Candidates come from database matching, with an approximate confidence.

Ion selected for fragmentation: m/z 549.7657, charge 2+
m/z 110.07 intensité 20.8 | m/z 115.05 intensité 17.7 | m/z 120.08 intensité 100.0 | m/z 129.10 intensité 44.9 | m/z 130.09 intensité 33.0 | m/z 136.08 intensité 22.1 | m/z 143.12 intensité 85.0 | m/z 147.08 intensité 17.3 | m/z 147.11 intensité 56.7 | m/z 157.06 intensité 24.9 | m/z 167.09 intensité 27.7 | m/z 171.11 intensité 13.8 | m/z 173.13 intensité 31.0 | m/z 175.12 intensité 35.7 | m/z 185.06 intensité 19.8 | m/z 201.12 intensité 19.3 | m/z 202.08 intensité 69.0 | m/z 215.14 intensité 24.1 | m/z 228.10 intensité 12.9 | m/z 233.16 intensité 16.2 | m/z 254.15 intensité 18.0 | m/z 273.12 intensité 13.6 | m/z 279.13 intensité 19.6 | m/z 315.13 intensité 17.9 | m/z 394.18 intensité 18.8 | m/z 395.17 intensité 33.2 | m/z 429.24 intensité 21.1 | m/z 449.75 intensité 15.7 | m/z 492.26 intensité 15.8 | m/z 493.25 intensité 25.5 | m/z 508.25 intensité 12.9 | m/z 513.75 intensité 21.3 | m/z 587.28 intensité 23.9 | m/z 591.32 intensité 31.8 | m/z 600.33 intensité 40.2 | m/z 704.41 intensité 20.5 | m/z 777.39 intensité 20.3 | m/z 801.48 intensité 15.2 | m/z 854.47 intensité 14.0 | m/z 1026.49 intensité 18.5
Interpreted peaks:
  120.08 imm. F
  129.10 y1-H2O
  130.09 y1-NH3
  147.08 a2
  147.11 y1
  157.06 b2-H2O
  394.18 y3
  493.25 y4
  777.39 y7
Interpretation: SSFGNIVSC[Carbamidomethyl]K
How sure: 85%
Alternative assignments: none close
Mods: carbamidomethylation on C9 | Chemical formula: C46H75N13O16S | Error: -0.6 ppm | Intensity explained: 31% | Backbone bonds with an ion: 4 of 9 | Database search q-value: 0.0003 | Protein match: Polyadenylate-binding protein 2 (PAB2, P42731) | Position in protein: 145-154 | Organism: Arabidopsis thaliana | Neutral mass: 1097.517 Da | Residues the ladder does not order: S1-F3, G4-I6, S8-C9

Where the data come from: Sample source (organism): Arabidopsis thaliana. Recorded for this sample: material: anthers; time: flower stage 12-15; genotype: wild type; extract: anti-FLAG immunoprecipitation. Digestion was done with trypsin. Run on LTQ, fragmented with HCD.